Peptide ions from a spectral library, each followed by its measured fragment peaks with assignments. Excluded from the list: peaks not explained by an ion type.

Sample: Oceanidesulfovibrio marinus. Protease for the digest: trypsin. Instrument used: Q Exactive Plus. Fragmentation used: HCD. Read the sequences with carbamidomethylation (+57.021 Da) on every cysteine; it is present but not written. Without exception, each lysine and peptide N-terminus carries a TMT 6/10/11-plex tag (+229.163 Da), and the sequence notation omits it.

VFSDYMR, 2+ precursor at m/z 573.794
104.053|14% <immonium M>
112.087|10% <immonium R-17>
120.081|15% <immonium F>
136.076|33% <immonium Y>
158.092|17% <y1-17>
175.119|86% <y1>
230.170|100% <whole tag>
289.132|8% <y2-17>
301.243|13% <a1>
329.238|24% <b1>
469.222|62% <y3>
678.365|61% <b4>
818.352|13% <y6>
841.429|22% <b5>
Assignment confidence: 90%

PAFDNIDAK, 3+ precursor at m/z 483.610
120.081|38% <immonium F>
159.076|6% <int. DA-28>
187.071|3% <int. DA>
229.118|4% <int. ID>
230.077|9% <int. DN>
230.170|32% <whole tag>
263.102|8% <int. FD>
370.267|4% <a2>
376.275|62% <y1>
398.259|48% <b2>
447.312|78% <y2>
517.333|6% <a3>
544.328|11% <y3-18>
545.328|33% <b3>
562.339|100% <y3>
660.355|49% <b4>
675.427|3% <y4>
746.403|8% <a5>
756.384|3% <b5-18>
757.376|2% <b5-17>
774.397|79% <b5>
Assignment confidence: 99%

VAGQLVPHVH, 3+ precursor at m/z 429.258
110.072|68% <immonium H>
156.077|100% <y1>
230.170|19% <whole tag>
237.134|4% <y2-18>
245.132|6% <y4^2+>
255.145|10% <y2>
301.242|6% <a1>
329.238|11% <b1>
334.186|8% <int. VPH>
392.204|3% <y3>
400.274|9% <b2>
457.297|5% <b3>
489.257|14% <y4>
585.356|25% <b4>
698.439|12% <b5>
Assignment confidence: 99%